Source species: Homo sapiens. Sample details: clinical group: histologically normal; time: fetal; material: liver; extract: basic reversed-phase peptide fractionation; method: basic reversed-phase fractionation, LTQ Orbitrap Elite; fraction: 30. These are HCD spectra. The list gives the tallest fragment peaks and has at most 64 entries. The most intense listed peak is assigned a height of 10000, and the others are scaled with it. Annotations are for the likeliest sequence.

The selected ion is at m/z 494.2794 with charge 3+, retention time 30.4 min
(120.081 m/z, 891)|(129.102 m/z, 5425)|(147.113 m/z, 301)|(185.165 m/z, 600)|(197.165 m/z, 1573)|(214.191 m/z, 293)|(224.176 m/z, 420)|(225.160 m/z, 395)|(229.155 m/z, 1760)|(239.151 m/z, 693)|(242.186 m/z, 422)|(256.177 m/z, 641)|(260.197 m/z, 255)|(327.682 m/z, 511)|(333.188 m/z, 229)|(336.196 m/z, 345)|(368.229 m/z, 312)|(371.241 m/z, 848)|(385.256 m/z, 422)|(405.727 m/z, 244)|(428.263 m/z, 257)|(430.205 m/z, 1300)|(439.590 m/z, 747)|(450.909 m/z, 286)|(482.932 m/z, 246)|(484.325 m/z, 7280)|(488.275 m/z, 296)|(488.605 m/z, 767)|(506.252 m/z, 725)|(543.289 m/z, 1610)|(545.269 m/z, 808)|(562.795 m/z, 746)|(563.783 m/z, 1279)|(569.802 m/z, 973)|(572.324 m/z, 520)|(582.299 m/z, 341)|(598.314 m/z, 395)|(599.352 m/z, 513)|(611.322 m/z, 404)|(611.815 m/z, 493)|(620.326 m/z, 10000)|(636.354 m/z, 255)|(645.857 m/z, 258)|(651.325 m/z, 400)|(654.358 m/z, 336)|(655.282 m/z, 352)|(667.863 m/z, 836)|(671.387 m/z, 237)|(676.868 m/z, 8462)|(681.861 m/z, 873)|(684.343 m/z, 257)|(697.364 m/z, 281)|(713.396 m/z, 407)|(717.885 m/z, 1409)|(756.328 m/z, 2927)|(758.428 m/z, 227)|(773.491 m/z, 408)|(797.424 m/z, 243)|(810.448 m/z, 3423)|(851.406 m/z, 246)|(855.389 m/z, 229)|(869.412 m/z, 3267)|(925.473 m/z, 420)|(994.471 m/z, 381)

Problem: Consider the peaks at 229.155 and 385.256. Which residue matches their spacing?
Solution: They sit 156.101 apart, and that matches arginine (R) (residue mass 156.101).

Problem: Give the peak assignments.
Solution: 214.19 a2+, 224.18 b2-H2O+, 225.16 b2-NH3+, 229.16 y2+, 242.19 b2+, 256.18 internal VR, 327.68 b6-NH3++, 336.20 b6++, 368.23 y3-NH3+, 385.26 y3+, 405.73 y7++, 428.26 internal LTGR, 430.21 internal TGRD, 484.33 y4+, 488.28 prec-H2O+++, 488.61 prec-NH3+++, 569.80 y10++, 582.30 internal PNDVR, 599.35 y5+, 611.32 y11-H2O++, 611.82 y11-NH3++, 620.33 y11++, 654.36 b6-NH3+, 667.86 y12-H2O++, 671.39 b6+, 676.87 y12++, 713.40 y6+, 810.45 y7+, 925.47 y8+

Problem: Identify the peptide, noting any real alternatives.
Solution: KLTGRDPNDVRPI
Match probability: 0.99

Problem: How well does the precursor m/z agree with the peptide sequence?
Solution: Calculated m/z 494.2792 implies an error of +0.4 ppm.

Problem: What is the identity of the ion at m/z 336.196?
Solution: Ion b6++ is the peak at m/z 336.196: the first 6 residues (KLTGRD), charge 2+.

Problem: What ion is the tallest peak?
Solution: The ion y11++ gives the peak at m/z 620.326; it corresponds to the last 11 residues (TGRDPNDVRPI), charge 2+.

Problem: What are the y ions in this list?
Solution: y2, y3, y4, y5, y6, y7, y8, y10, y11 and y12.